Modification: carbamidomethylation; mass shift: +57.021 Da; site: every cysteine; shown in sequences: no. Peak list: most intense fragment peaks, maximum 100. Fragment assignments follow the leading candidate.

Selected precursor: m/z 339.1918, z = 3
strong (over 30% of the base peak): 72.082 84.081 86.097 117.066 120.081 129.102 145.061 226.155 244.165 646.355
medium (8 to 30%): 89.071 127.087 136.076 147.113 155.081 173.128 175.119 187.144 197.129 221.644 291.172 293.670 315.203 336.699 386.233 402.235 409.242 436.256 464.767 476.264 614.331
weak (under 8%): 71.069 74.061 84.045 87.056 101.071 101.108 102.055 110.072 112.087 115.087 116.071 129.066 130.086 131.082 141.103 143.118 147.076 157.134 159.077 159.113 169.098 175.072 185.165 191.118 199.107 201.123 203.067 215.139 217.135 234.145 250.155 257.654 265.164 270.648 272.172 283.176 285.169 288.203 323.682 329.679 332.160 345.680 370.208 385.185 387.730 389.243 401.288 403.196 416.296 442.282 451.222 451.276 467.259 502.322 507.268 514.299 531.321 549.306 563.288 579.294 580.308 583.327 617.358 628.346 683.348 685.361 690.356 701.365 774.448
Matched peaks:
147.113  y1 +K
74.061  y1(2+)
244.165  y2 +P
315.203  y3 +A
402.235  y4 +S
549.306  y5 +F
646.355  y6 +P
323.682  y6(2+)
774.448  y7 +K
387.730  y7(2+)
436.256  y8(2+) +P
291.172  y8(3+)
464.767  y9(2+) +G
145.061  b2 +SG
370.208  b4 +PK
467.259  b5 +P
614.331  b6 +F
701.365  b7 +S
129.102  y1-H2O
130.086  y1-NH3
226.155  y2-H2O
628.346  y6-H2O
683.348  b7-H2O
117.066  a2
283.176  int. GPK
332.160  int. PFS
403.196  int. PFSA
84.081  immonium K-NH3
101.108  immonium K
120.081  immonium F
Best hit: SGPKPFSAPK
Posterior probability: 99%
Chemical formula: C47H74N12O13
Mass error: +3.7 ppm
Organism: Homo sapiens
Residues the ladder does not order: none

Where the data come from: The sample was prepared from Homo sapiens. Experimental condition: material: glioblastoma cell line cells. Fragmentation by HCD.